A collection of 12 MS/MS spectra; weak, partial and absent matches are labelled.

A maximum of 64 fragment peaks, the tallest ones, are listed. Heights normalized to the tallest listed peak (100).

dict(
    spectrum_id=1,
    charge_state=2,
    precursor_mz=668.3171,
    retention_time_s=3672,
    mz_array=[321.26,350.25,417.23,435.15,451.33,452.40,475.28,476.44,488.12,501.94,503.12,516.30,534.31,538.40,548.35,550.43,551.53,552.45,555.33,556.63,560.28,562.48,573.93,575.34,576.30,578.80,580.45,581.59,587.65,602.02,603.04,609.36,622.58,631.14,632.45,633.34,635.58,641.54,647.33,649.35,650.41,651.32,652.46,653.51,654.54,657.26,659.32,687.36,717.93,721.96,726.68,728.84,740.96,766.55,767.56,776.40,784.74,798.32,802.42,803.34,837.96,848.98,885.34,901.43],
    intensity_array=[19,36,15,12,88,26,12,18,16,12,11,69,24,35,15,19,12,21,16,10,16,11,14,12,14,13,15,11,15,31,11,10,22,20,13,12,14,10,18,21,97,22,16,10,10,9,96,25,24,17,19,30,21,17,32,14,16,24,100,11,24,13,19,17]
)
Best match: unassigned

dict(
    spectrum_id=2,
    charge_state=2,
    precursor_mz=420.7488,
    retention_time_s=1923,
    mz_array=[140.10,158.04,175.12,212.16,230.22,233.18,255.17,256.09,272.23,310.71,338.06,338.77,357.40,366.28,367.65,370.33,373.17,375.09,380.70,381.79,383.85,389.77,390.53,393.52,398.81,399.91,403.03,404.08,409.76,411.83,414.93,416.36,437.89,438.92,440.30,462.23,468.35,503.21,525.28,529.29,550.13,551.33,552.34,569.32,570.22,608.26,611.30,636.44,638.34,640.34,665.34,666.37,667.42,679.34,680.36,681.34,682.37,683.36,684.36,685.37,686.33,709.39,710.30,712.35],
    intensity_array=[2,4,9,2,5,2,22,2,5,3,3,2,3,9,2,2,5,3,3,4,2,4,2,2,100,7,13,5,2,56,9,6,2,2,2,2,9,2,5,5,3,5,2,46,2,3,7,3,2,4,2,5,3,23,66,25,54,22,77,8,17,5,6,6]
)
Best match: unknown

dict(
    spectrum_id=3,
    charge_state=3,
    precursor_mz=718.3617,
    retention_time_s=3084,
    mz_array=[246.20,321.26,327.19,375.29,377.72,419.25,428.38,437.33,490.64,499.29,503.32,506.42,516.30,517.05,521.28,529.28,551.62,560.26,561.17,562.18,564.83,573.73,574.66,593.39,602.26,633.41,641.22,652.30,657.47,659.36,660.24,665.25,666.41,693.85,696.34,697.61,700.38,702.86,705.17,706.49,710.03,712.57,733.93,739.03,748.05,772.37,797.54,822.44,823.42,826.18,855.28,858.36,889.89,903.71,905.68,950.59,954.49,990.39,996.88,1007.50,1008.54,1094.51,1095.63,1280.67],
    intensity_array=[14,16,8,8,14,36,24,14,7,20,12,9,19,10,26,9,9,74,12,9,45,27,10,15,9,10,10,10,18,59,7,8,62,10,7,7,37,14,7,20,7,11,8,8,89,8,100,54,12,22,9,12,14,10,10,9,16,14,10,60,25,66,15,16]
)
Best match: no confident match

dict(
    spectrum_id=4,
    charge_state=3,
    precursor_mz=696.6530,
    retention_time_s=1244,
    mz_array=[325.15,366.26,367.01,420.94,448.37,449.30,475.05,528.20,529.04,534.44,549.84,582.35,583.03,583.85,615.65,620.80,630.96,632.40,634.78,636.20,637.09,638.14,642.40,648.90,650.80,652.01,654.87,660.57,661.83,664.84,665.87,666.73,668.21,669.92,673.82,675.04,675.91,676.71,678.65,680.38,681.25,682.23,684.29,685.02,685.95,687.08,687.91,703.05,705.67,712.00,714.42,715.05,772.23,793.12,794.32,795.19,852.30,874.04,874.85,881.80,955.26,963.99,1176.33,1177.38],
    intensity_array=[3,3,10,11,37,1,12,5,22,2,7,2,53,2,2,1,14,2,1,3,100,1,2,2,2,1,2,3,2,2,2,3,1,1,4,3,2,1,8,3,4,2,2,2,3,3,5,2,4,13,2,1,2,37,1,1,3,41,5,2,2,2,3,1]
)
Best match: unidentified

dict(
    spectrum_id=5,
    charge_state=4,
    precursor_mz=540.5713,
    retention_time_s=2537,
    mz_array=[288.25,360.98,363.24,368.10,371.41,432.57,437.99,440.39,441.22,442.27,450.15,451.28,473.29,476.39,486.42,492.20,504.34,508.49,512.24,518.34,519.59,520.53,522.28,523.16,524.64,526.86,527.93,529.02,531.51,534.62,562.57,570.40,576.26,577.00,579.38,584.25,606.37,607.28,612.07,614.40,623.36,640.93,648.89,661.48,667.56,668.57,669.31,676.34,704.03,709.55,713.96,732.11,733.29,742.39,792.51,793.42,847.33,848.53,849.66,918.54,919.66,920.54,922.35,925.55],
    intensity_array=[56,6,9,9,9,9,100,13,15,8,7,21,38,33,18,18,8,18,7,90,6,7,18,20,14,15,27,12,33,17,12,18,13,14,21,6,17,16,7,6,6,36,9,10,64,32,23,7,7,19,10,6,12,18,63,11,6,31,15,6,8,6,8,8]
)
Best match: [TMTpro]-ITVDDK[TMTpro]HYQK[TMTpro] (highly likely)
Modified residues: a TMTpro tag on the N-terminus, a TMTpro tag on K6 and a TMTpro tag on K10
Matched intensity: 30%
Cleavages seen: 6 of 9
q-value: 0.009
Ion assignments:
y1	451.28
y2	579.38
y3	742.39
y4^2+	440.39
y5^3+	437.99
y6^2+	713.96
y6^3+	476.39
b4	733.29
b5	848.53
b6^2+	640.93
b7^2+	709.55
b7^3+	473.29
b5 iso1	849.66

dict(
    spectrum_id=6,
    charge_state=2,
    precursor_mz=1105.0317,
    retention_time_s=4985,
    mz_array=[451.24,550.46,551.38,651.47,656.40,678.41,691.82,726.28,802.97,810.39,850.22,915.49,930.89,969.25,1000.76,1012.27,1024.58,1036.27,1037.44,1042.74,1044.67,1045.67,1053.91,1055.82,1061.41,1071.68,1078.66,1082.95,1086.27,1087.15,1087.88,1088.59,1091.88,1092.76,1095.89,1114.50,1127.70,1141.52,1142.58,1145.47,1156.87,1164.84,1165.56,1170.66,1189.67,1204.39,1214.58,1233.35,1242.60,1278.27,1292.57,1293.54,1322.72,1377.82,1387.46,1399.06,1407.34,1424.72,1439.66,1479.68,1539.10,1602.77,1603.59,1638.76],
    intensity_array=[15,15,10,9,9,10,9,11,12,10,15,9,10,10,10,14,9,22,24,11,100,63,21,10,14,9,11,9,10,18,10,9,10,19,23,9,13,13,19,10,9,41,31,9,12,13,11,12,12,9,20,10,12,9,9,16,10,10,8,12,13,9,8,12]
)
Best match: not identified

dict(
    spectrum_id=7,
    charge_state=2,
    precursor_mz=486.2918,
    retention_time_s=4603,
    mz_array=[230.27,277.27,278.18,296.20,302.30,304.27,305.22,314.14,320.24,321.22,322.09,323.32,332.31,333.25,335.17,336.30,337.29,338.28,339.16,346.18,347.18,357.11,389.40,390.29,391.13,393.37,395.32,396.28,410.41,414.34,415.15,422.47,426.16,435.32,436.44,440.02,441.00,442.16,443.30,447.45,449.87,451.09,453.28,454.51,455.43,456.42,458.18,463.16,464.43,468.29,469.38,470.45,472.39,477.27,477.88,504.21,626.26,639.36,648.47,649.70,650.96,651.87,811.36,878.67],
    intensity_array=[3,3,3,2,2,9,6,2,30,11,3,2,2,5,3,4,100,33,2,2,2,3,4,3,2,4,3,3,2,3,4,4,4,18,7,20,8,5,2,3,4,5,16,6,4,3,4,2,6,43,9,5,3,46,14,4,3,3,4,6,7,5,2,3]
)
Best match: unassigned

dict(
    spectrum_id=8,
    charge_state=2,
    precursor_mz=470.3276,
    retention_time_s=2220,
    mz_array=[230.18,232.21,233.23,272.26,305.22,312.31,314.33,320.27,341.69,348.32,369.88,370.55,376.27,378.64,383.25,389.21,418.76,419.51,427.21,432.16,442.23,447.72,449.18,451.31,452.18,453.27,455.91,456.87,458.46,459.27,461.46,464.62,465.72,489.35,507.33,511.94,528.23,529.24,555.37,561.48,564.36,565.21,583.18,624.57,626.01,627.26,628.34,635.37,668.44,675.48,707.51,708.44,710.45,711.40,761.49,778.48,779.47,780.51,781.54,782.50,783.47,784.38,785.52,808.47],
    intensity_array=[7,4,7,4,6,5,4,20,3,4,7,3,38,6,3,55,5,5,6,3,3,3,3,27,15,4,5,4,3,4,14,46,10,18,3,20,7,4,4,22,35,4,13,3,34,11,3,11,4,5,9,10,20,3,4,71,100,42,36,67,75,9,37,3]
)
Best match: none found

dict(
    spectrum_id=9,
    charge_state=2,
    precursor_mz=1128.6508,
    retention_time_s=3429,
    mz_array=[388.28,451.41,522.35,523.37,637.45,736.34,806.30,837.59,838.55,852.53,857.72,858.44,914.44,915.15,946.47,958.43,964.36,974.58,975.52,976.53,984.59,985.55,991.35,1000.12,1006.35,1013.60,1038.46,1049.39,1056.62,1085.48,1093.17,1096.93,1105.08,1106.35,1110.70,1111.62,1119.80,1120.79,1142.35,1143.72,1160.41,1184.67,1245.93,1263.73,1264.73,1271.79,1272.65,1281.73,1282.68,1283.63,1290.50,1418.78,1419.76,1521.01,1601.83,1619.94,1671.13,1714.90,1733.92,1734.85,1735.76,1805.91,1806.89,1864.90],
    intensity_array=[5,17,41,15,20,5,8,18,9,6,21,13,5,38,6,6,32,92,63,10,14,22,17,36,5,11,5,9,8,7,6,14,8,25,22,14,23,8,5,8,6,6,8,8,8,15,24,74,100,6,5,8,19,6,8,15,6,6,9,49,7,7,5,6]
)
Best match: unknown

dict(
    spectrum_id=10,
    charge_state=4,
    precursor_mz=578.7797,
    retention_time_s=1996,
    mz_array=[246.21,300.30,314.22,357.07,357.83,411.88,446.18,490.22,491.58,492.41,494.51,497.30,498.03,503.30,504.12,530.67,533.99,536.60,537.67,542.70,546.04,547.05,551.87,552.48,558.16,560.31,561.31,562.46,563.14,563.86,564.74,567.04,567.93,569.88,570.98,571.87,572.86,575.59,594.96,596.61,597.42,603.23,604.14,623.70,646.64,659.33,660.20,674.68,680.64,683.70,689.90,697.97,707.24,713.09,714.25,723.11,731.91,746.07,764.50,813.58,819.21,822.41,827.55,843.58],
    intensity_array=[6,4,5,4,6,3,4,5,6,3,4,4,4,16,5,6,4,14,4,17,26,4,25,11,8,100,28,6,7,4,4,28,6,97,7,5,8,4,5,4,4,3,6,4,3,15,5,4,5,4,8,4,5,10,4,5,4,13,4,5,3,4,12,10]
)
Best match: no reliable match

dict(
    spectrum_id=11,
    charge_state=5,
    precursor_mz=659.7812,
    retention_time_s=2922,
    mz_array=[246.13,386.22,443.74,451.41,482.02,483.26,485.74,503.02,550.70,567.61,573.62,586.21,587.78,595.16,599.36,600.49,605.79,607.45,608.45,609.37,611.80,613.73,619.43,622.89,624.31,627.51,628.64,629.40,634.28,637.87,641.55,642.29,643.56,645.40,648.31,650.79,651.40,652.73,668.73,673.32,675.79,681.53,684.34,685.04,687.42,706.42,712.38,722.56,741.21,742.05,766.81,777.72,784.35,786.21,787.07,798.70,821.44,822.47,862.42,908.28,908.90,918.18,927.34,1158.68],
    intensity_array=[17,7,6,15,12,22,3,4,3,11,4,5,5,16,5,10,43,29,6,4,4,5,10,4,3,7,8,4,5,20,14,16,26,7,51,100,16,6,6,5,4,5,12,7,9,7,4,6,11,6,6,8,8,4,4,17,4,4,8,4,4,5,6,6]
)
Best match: [TMTpro]-DLK[TMTpro]PHEDQQDINK[TMTpro]DVGVK[TMTpro] (almost certain)
Modified residues: a TMTpro tag on the N-terminus, a TMTpro tag on K3, a TMTpro tag on K13 and a TMTpro tag on K18
Matched intensity: 49%
Cleavages seen: 12 of 17
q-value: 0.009
Ion assignments:
y1	451.41
y3	607.45
y4	706.42
y5	821.44
y6^2+	627.51
y7^2+	684.34
y8^2+	741.21
y9^2+	798.70
y10^2+	862.42
b3^2+	483.26
b5^2+	600.49
b7^2+	722.56
b9^3+	567.61
b10^3+	605.79
b11^3+	643.56
y12-18^3+ or y12-17^3+	650.79
y15^3+ or b8-18^2+	777.72
y3 iso1	608.45

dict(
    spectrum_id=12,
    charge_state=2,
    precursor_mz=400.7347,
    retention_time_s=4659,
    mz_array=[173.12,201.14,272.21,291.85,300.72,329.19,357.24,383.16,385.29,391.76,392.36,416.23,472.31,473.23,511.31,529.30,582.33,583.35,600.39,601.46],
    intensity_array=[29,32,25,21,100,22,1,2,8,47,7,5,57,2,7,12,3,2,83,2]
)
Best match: [Acetyl]-GTALLQR (more likely than not)
Ion assignments:
y3	416.23
y4	529.30
y5	600.39
y5^2+	300.72
b2	201.14
b3	272.21
b4	385.29
y4-18	511.31
y5-18	582.33
a2	173.12
parent-18^2+	391.76
y5 iso1	601.46

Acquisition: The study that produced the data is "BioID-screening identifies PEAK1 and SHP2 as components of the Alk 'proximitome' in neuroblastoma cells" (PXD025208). Organism of origin: Homo sapiens. The study used BioID proximity labelling to identify proteins near the receptor tyrosine kinase ALK in neuroblastoma cells. Cells expressing inducible ALK-BirA* fusions were stimulated with ALKAL ligands with or without the ALK inhibitor lorlatinib. Biotinylated proteins were pulled down and quantified by TMT multiplexing. Experimental condition: strain: neuroblastoma cell line expressing inducible ALK-BirA*; material: cells; extract: streptavidin pull-down of biotinylated proteins. The proteins had been digested by trypsin. The peptide ions were fragmented by CID; the mass spectrometer was Orbitrap Fusion Lumos. Fragment m/z values are accurate only to about 0.5.